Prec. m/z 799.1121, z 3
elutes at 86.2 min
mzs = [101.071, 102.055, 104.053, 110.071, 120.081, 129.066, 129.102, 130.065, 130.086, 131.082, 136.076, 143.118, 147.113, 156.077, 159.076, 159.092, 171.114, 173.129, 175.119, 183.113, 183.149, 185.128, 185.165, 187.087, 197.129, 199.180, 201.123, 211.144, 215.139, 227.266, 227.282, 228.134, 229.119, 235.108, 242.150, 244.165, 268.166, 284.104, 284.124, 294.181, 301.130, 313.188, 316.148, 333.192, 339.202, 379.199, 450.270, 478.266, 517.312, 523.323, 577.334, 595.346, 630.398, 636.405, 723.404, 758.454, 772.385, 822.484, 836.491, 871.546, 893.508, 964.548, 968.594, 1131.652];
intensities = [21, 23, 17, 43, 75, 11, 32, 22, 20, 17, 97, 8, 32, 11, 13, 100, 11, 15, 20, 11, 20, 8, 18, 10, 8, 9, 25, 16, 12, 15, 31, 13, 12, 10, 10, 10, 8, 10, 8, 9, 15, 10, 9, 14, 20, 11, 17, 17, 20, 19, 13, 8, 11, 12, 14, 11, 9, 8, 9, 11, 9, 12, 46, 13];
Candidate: EPLGVVAGIGAWNYPIQIALWK (prob. 0.99)
PTMs: none; Chemical formula: C116H175N27O28; Share of listed intensity explained: 61%; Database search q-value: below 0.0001; Precursor neutral mass: 2394.314 Da; Order not shown by the fragments: E1-V6, A7-G8, W12-N13, A19-L20
Peak assignments: {"imm(Q)": 101.071, "a1": 102.055, "internal AG": 129.066, "y1-H2O": 129.102, "y1-NH3": 130.086, "imm(Y)": 136.076, "internal LG-CO": 143.118, "y1": 147.113, "imm(W)": 159.092, "internal LG": 171.114, "internal PL-CO": 183.149, "internal IA": 185.128, "internal PL": 211.144, "internal VAG": 228.134, "internal IQ": 242.150, "internal PLG": 268.166, "internal WN": 301.130, "internal QIA": 313.188, "y2": 333.192, "internal PIQ": 339.202, "b4-H2O": 379.199, "b5-H2O": 478.266, "y4": 517.312, "internal PIQIA": 523.323, "b6-H2O": 577.334, "b6": 595.346, "y5": 630.398, "internal PIQIAL": 636.405, "b8": 723.404, "y6": 758.454, "b9": 836.491, "y7": 871.546, "b10": 893.508, "b11": 964.548, "y8": 968.594, "y9": 1131.652}

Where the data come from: The proteins had been digested by trypsin. Peptides were fragmented with HCD.